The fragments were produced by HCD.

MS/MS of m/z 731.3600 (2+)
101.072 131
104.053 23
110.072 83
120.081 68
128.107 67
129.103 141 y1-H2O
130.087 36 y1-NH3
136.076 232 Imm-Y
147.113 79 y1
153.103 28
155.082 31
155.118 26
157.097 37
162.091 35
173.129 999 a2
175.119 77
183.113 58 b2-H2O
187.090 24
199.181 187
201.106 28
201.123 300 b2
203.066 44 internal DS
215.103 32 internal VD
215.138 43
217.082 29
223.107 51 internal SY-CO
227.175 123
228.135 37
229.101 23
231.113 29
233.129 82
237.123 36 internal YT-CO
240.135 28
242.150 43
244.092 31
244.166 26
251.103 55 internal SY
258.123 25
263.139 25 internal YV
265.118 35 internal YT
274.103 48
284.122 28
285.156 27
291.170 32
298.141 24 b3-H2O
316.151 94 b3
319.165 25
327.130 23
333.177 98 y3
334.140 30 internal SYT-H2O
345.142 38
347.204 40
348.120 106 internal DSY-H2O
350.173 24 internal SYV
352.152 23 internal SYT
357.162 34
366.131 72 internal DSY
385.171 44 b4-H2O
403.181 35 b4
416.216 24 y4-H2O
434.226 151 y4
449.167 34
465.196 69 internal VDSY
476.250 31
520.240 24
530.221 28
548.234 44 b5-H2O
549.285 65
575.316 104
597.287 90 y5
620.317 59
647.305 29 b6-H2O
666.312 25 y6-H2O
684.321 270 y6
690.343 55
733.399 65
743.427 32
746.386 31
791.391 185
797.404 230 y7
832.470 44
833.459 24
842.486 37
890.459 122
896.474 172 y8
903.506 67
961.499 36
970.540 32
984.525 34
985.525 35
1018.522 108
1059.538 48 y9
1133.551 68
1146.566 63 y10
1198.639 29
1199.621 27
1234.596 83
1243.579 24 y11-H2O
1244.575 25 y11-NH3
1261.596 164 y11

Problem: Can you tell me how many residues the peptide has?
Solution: A total of 13 residues.

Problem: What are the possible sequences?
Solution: TVDSYVISYTGEK (99%)

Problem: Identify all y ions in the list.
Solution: y1, y3, y4, y5, y6, y7, y8, y9, y10 and y11.